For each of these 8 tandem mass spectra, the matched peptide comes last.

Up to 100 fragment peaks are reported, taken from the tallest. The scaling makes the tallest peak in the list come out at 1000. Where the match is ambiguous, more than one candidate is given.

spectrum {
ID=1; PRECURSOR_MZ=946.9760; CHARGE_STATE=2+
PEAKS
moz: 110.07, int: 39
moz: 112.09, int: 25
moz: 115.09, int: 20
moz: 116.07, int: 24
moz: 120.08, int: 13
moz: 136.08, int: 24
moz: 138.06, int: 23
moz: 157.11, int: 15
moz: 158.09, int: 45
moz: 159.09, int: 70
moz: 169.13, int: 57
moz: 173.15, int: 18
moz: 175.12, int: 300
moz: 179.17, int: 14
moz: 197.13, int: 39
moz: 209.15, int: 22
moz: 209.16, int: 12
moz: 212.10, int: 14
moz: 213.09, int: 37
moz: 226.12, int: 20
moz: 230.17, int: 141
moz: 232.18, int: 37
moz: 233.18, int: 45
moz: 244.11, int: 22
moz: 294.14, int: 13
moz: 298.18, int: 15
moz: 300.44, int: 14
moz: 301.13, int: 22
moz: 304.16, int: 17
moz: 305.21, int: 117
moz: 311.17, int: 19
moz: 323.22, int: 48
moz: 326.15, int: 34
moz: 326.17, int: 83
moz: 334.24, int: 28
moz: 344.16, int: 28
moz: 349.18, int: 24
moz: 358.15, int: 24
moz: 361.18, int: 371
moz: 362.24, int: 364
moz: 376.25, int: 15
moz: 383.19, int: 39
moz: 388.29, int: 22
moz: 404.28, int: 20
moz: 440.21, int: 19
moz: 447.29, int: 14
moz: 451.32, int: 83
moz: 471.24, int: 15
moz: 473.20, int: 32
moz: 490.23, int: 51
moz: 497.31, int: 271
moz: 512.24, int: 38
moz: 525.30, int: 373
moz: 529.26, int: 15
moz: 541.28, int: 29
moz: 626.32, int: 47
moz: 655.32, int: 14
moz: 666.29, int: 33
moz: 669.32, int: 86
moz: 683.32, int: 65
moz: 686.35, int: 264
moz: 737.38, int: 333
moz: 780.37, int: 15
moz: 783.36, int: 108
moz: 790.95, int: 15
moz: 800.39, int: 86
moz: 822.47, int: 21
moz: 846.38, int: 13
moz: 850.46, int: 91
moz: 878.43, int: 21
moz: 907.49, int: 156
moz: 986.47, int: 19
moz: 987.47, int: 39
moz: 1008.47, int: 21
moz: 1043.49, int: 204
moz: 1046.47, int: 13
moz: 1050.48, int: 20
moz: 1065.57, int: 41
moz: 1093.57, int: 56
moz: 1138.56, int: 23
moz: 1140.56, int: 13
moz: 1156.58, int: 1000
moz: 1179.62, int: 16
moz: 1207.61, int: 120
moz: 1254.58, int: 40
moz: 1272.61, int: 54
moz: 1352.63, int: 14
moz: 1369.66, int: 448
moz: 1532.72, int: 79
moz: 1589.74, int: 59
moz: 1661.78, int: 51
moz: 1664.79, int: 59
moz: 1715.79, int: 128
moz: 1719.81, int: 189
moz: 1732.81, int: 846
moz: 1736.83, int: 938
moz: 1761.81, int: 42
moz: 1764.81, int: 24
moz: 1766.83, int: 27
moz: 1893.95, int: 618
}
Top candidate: [+304.2071]-GYPDIGWNPVEGER (99%)
Neutral mass: 1891.937 Da
Fragment matches: 112.09 Imm-R-NH3, 136.08 Imm-Y, 157.11 y1-H2O, 158.09 y1-NH3, 159.09 Imm-W, 169.13 internal-PV-CO, 175.12 y1, 197.13 internal-PV, 212.10 internal-NP, 213.09 internal-PD, 244.11 internal-GW, 301.13 internal-WN, 304.16 y2, 305.21 whole tag, 311.17 internal-NPV, 326.17 internal-PDI, 334.24 a1, 344.16 y3-NH3, 358.15 internal-GWN, 361.18 y3, 362.24 b1, 383.19 internal-PDIG, 440.21 internal-NPVE, 471.24 internal-IGWN, 473.20 y4-NH3, 490.23 y4, 497.31 a2, 512.24 internal-PVEGE, 525.30 b2, 669.32 y6-NH3, 683.32 internal-PDIGWN, 686.35 y6, 737.38 b4, 783.36 y7-NH3, 800.39 y7, 822.47 a5, 850.46 b5, 907.49 b6, 986.47 y8, 1043.49 y9, 1065.57 a7, 1093.57 b7, 1138.56 y10-H2O, 1156.58 y10, 1179.62 a8, 1207.61 b8, 1254.58 y11-NH3

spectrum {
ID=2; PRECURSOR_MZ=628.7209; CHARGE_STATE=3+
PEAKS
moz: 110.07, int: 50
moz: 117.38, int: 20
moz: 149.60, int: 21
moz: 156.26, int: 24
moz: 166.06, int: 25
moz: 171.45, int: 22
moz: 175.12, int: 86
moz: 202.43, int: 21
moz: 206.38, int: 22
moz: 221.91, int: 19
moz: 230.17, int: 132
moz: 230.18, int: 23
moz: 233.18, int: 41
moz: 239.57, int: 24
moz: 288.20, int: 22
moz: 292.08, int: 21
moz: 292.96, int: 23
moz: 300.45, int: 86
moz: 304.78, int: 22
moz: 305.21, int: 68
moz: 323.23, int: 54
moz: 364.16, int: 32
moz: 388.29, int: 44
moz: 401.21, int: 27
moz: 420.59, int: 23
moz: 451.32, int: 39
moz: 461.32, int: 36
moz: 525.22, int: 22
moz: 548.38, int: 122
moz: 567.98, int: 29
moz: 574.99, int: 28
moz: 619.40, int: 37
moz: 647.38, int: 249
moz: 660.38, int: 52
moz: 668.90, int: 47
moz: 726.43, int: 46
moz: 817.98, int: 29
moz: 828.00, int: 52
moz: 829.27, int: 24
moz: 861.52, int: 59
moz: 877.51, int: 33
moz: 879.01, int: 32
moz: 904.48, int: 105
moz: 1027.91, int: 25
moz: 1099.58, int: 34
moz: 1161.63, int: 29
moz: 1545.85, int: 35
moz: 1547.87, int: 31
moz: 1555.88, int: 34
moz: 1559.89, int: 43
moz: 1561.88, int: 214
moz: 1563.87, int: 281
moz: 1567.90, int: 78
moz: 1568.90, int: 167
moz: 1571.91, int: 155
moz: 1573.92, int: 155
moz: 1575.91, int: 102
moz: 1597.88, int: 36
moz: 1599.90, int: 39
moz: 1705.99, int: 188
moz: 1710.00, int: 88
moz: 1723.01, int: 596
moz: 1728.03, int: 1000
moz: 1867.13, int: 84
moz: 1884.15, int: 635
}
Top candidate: [+304.2071]-RADAGEK[+304.2071]PK[+304.2071] (90%)
Neutral mass: 1883.141 Da
Fragment matches: 305.21 whole tag, 451.32 y1, 461.32 b1, 548.38 y2, 619.40 y6 2+, 647.38 b3, 660.38 b7-NH3 2+, 668.90 b7 2+, 904.48 b6, 1884.15 parent

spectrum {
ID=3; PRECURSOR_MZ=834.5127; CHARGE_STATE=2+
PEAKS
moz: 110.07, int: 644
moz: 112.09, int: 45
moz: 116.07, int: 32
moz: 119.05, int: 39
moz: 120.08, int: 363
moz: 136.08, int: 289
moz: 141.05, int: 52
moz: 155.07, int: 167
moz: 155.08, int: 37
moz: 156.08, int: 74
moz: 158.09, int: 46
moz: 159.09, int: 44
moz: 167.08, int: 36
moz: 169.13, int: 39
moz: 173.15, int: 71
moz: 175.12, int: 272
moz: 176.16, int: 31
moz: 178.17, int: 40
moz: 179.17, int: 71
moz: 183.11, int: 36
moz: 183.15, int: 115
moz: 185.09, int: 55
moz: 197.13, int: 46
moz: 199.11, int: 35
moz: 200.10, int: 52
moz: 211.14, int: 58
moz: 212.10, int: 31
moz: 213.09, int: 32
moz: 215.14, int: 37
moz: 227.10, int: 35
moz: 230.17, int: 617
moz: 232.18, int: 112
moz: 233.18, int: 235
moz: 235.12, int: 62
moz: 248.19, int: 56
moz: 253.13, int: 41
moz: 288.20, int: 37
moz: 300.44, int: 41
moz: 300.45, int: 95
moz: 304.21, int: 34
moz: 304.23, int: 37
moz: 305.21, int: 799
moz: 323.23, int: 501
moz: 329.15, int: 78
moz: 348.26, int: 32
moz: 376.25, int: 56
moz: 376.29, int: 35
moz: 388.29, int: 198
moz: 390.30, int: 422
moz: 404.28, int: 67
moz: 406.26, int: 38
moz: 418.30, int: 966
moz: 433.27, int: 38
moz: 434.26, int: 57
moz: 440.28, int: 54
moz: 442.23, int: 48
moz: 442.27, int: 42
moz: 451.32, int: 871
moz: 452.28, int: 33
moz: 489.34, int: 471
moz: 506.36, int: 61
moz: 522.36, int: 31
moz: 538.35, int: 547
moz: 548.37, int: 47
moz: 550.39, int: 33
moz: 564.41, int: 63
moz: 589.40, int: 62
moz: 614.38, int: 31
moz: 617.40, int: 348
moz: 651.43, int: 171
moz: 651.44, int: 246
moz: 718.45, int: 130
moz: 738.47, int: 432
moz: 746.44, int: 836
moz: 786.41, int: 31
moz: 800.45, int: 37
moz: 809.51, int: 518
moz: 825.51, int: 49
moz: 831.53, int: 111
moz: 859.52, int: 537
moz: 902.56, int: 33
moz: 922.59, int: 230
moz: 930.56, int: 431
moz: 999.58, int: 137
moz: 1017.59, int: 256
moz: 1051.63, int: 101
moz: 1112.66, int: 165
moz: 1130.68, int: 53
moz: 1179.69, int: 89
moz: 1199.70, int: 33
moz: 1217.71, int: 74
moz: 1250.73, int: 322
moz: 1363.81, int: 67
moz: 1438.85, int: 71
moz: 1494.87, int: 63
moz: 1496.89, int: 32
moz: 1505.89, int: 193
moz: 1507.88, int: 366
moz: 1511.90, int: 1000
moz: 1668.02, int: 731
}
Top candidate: [+304.2071]-IAQEIASLSK[+304.2071] (99%)
Neutral mass: 1667.011 Da
Fragment matches: 200.10 internal-AQ, 305.21 whole tag, 329.15 internal-AQE, 390.30 a1, 418.30 b1, 442.23 internal-AQEI, 451.32 y1, 489.34 b2, 538.35 y2, 589.40 a3, 617.40 b3, 651.44 y3, 718.45 a4, 738.47 y4, 746.44 b4, 809.51 y5, 825.51 parent-H2O 2+, 831.53 a5, 859.52 b5, 902.56 a6, 922.59 y6, 930.56 b6, 999.58 b7-H2O, 1017.59 b7, 1051.63 y7, 1112.66 b8-H2O, 1130.68 b8, 1179.69 y8, 1199.70 b9-H2O, 1217.71 b9, 1250.73 y9, 1668.02 parent

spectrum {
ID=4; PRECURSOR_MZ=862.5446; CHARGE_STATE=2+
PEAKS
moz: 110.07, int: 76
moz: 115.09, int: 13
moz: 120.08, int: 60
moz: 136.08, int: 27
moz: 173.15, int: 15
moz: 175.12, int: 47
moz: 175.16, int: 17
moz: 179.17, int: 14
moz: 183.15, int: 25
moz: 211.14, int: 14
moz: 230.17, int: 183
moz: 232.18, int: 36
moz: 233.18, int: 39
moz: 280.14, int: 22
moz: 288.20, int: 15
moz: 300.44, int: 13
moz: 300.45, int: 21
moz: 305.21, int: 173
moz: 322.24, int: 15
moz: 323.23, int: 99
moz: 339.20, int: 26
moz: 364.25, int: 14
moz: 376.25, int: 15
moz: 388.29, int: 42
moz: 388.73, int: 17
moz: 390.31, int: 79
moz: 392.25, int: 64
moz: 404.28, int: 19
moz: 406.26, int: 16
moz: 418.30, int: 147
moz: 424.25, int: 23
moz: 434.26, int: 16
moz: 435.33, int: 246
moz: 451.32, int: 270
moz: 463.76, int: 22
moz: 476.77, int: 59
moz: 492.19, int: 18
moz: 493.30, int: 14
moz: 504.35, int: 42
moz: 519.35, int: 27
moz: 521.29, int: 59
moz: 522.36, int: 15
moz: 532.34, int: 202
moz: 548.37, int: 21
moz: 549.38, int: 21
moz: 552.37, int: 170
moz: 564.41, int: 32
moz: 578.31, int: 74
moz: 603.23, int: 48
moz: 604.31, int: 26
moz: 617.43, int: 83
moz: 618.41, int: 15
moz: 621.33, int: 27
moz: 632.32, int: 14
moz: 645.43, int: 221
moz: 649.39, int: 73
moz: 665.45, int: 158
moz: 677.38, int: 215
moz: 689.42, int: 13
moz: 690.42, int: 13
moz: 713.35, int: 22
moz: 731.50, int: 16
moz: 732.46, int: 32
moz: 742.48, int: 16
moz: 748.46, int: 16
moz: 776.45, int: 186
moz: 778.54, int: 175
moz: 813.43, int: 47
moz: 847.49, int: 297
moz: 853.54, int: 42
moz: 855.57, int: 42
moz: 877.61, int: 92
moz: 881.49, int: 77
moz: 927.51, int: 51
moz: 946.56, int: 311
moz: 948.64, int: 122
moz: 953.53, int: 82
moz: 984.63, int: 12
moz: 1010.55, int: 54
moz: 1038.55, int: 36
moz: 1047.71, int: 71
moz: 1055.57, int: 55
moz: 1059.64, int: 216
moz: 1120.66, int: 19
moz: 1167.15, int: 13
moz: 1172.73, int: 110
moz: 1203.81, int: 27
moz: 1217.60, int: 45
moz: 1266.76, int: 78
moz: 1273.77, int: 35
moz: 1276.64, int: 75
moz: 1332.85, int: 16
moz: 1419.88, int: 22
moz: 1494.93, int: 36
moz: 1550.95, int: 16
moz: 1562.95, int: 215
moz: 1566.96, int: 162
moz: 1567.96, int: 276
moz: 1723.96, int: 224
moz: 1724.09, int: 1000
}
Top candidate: [+304.2071]-SEGVVAVLLTK[+304.2071] (99%)
Neutral mass: 1723.075 Da
Fragment matches: 305.21 whole tag, 364.25 a1, 392.25 b1, 451.32 y1, 493.30 a2, 521.29 b2, 552.37 y2, 578.31 b3, 649.39 a4, 665.45 y3, 677.38 b4, 748.46 a5, 776.45 b5, 778.54 y4, 847.49 b6, 853.54 parent-H2O 2+, 877.61 y5, 946.56 b7, 948.64 y6, 1047.71 y7, 1059.64 b8, 1172.73 b9, 1203.81 y9, 1273.77 b10, 1332.85 y10, 1724.09 parent

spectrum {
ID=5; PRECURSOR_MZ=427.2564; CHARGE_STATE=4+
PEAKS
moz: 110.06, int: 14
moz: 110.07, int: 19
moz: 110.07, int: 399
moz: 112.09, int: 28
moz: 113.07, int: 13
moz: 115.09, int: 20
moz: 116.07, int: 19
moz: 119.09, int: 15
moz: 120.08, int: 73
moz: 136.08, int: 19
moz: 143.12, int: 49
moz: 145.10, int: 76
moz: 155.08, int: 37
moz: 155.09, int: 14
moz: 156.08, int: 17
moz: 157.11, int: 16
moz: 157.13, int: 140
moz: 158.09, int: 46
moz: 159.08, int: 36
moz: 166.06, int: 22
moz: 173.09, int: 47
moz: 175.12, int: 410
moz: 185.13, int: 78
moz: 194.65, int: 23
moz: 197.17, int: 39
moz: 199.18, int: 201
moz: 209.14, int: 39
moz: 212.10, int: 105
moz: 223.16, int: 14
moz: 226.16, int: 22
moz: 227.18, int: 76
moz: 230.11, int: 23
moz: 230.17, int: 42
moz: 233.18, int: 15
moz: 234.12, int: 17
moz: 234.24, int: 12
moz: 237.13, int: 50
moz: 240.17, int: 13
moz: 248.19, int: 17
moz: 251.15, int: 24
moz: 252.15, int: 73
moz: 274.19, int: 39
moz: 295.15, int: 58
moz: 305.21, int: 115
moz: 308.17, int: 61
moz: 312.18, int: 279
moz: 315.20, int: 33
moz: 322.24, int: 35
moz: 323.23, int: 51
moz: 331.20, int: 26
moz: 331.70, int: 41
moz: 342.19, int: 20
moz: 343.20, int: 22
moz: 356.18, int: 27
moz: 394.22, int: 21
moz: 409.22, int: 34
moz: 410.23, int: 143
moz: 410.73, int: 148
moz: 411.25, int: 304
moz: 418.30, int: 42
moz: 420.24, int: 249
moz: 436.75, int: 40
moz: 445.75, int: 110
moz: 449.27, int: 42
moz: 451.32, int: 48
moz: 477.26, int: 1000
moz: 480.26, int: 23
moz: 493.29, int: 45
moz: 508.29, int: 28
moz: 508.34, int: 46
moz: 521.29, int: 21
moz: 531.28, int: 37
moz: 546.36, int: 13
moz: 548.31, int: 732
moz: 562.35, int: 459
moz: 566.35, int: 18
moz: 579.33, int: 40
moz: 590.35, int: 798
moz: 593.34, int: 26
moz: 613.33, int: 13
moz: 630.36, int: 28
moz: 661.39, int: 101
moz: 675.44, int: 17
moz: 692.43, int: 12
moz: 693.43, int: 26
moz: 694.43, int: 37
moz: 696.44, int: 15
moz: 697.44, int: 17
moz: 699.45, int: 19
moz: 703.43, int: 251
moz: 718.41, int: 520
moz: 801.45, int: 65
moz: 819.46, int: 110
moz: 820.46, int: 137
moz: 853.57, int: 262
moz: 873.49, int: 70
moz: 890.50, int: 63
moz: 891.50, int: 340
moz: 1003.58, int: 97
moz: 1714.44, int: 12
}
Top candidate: [+304.2071]-DGILLATGLHVHR (99%)
Neutral mass: 1704.996 Da
Fragment matches: 110.07 Imm-H, 112.09 Imm-R-NH3, 145.10 internal-AT-CO, 155.08 internal-AT-H2O, 157.11 y1-H2O, 157.13 internal-LA-CO, 158.09 y1-NH3, 159.08 internal-TG, 173.09 internal-AT, 175.12 y1, 185.13 internal-LA, 199.18 internal-IL-CO, 209.14 internal-HV-CO, 212.10 internal-ATG-H2O, 223.16 internal-LH-CO, 227.18 internal-IL, 230.11 internal-ATG, 237.13 internal-HV, 251.15 internal-LH, 295.15 y2-NH3, 305.21 whole tag, 308.17 internal-GLH, 312.18 y2, 331.20 y5 2+, 343.20 internal-LATG, 394.22 y3-NH3, 409.22 internal-TGLH, 410.23 y7 2+, 410.73 y7 2+ isotope, 411.25 y3, 420.24 b1, 436.75 y8-H2O 2+, 445.75 y8 2+, 449.27 a2, 477.26 b2, 493.29 y9-H2O 2+, 531.28 y4-NH3, 548.31 y4, 562.35 a3, 590.35 b3, 661.39 y5, 675.44 a4, 703.43 b4, 718.41 y6, 801.45 y7-H2O, 819.46 y7, 890.50 y8, 1003.58 y9

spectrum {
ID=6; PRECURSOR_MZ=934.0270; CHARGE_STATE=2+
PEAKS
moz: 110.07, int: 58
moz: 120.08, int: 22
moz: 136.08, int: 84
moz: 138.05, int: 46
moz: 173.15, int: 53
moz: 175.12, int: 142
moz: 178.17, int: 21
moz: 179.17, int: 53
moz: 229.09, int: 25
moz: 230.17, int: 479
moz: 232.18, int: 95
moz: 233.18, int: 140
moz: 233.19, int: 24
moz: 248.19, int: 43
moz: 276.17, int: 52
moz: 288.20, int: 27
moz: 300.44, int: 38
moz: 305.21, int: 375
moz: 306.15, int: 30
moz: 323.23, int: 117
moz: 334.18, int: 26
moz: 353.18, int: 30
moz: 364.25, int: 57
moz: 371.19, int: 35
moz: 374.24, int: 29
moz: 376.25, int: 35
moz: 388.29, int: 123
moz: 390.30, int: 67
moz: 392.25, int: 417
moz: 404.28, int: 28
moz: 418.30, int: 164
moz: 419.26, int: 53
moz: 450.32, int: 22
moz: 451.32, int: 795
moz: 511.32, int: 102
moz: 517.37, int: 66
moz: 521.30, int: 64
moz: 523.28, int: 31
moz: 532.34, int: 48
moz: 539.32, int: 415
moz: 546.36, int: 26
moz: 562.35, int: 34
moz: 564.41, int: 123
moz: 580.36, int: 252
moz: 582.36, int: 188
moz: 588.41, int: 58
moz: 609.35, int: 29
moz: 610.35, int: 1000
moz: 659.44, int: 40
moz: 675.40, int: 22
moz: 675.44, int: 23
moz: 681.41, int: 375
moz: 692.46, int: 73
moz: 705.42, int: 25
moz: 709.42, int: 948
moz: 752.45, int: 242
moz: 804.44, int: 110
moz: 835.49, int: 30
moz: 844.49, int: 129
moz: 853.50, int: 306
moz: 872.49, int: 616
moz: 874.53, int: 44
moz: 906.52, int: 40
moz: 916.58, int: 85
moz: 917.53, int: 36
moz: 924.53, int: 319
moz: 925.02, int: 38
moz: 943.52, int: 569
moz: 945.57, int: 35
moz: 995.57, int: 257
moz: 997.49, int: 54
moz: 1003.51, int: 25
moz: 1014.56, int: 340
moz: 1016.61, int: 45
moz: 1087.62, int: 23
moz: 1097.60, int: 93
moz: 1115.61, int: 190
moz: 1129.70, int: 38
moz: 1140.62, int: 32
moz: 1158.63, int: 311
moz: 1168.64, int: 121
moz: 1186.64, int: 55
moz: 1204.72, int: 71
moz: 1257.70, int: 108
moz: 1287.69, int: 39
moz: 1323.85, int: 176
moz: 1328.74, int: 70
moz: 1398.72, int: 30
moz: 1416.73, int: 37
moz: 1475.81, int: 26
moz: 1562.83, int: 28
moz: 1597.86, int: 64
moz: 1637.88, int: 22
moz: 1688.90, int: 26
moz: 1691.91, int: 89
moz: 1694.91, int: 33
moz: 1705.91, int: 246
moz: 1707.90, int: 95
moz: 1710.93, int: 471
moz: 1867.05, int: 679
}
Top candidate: [+304.2071]-SFAVYAATATEK[+304.2071] (99%)
Neutral mass: 1866.039 Da
Fragment matches: 120.08 Imm-F, 136.08 Imm-Y, 305.21 whole tag, 306.15 internal-YAA, 334.18 internal-AVY, 364.25 a1, 392.25 b1, 451.32 y1, 511.32 a2, 521.30 b2-H2O, 539.32 b2, 562.35 y2-H2O, 580.36 y2, 582.36 a3, 610.35 b3, 681.41 y3, 709.42 b4, 752.45 y4, 835.49 y5-H2O, 844.49 a5, 853.50 y5, 872.49 b5, 906.52 y6-H2O, 924.53 y6, 925.02 parent-H2O 2+, 943.52 b6, 995.57 y7, 1014.56 b7, 1087.62 a8, 1097.60 b8-H2O, 1115.61 b8, 1140.62 y8-H2O, 1158.63 y8, 1168.64 b9-H2O, 1186.64 b9, 1257.70 y9, 1287.69 b10, 1328.74 y10, 1398.72 b11-H2O, 1416.73 b11, 1475.81 y11, 1867.05 parent

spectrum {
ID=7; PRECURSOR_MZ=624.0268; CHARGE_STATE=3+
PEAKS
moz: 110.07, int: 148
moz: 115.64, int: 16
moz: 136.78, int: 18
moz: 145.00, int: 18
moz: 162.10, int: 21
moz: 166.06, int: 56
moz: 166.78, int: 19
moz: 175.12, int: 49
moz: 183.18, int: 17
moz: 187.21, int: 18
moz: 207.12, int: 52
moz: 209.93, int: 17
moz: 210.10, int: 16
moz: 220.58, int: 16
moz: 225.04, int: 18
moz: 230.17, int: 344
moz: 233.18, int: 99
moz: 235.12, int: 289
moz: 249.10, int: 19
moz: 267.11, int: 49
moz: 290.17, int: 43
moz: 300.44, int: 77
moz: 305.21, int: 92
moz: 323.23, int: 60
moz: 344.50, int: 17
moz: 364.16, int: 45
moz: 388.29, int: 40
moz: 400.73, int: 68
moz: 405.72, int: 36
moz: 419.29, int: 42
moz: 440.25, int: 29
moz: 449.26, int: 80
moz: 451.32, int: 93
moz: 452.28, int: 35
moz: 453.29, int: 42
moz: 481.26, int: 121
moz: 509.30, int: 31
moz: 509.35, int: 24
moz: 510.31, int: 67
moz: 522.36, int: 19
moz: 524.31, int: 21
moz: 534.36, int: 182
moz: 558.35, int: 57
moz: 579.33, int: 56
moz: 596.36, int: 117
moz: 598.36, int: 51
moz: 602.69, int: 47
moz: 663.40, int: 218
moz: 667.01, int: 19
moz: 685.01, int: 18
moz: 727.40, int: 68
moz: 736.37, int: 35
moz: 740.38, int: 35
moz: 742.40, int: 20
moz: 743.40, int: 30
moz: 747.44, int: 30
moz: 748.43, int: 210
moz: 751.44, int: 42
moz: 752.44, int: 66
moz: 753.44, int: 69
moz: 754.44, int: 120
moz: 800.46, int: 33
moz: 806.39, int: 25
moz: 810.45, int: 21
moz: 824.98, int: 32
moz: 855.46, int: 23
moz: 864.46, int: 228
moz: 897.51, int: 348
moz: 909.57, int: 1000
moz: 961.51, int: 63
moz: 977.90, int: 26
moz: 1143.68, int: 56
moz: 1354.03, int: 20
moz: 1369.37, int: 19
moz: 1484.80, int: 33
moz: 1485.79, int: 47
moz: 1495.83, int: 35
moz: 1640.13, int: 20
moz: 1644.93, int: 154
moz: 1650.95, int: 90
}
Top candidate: [+304.2071]-K[+304.2071]GDPHEM[+15.9949]K[+304.2071] (99%)
Neutral mass: 1869.059 Da
Fragment matches: 110.07 Imm-H, 305.21 whole tag, 364.16 internal-PHE, 449.26 y5-CH4SO 2+, 451.32 y1, 481.26 y5 2+, 534.36 y2-CH4SO, 598.36 y2, 602.69 parent-CH4SO 3+, 663.40 y3-CH4SO, 727.40 y3, 800.46 y4-CH4SO, 864.46 y4, 897.51 y5-CH4SO, 909.57 b3, 961.51 y5, 1143.68 b5

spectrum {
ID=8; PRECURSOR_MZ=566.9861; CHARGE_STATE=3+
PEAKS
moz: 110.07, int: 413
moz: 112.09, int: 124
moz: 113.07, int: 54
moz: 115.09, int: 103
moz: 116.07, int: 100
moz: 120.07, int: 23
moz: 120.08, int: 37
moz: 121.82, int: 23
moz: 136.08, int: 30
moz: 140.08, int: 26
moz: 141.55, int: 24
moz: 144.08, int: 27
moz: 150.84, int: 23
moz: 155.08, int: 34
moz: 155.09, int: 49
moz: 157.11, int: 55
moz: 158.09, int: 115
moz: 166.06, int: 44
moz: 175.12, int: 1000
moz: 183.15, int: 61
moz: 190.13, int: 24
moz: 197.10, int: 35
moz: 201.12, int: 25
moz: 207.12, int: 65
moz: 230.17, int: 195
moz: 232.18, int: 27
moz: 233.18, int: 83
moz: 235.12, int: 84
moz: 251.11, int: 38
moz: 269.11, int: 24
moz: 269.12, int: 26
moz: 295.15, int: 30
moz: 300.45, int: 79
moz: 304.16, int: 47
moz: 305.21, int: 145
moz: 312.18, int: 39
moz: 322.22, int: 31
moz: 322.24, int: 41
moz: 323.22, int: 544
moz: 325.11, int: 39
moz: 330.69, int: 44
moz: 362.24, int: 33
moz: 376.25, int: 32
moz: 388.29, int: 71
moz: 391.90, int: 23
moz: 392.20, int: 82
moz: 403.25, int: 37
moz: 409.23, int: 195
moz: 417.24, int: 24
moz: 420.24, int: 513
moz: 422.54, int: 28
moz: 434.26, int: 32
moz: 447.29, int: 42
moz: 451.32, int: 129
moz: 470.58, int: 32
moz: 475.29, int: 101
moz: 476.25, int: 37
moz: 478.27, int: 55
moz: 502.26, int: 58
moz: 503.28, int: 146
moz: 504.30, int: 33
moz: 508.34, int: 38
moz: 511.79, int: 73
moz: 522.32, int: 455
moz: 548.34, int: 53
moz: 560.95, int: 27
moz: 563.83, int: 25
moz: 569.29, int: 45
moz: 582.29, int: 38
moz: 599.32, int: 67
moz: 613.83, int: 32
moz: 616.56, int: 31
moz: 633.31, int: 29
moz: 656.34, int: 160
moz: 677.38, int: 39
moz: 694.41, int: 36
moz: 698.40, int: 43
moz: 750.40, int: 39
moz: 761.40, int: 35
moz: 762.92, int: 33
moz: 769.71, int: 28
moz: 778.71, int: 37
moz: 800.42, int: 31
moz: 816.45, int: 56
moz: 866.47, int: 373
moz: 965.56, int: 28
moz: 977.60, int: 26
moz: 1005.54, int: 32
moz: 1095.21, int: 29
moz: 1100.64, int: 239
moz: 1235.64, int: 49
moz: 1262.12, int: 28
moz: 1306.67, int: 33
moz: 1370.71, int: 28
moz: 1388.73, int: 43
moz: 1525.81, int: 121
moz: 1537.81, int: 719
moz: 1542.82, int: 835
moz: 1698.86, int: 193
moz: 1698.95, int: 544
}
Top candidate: [+304.2071]-AATERPLGPPTER (99%)
Neutral mass: 1697.936 Da
Fragment matches: 112.09 Imm-R-NH3, 157.11 y1-H2O, 158.09 y1-NH3, 175.12 y1, 304.16 y2, 305.21 whole tag, 376.25 b1, 417.24 b5 2+, 447.29 b2, 502.26 y4, 503.28 y9-NH3 2+, 511.79 y9 2+, 522.32 b7 2+, 548.34 b3, 582.29 y5-NH3, 599.32 y5, 656.34 y6, 677.38 b4, 698.40 b11 2+, 762.92 b12 2+, 816.45 b5-NH3, 866.47 y8, 1005.54 y9-NH3, 1100.64 b8, 1235.64 y11-NH3, 1306.67 y12-NH3, 1698.95 parent

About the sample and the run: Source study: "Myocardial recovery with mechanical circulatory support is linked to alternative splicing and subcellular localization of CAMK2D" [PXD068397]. Source species: Homo sapiens. The proteins had been digested by trypsin. The instrument was Q Exactive HF-X. Charge deconvolution was applied to those fragments whose charge was readable.